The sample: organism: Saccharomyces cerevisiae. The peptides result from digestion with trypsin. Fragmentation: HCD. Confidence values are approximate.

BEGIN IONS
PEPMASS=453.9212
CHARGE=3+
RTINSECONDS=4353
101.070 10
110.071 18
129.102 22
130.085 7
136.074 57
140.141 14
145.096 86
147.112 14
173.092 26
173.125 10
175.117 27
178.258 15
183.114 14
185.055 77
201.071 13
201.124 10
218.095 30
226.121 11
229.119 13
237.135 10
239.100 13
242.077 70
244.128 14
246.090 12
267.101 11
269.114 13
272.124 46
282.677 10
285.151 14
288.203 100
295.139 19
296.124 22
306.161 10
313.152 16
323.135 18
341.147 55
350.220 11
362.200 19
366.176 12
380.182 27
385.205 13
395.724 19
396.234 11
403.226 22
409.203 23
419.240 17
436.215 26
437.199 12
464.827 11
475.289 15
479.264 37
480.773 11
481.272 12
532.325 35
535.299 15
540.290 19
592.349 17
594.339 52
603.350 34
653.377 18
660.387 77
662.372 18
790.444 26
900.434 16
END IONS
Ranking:
1. TAGGIGLHIHN(+0.98)IR - 99%
Mods: deamidation on N11; Explained intensity: 31%; Cleavages seen: 8 of 12; Observed mass: 1358.742 Da; Stretches of unproven order: T1-A2, G3-I5, G6-L7
Matched peaks: H immonium (110.071) | a2 (145.096) | b2 (173.092) | y1 (175.117) | y2 (288.203) | internal-IHN(+0.98) (366.176) | y6(2+) (395.724) | y3 (403.226) | b10(2+) (479.264) | y8(2+) (480.773) | y8(2+) 13C (481.272) | y4 (540.290) | y11(2+) (594.339) | y5 (653.377) | y6 (790.444)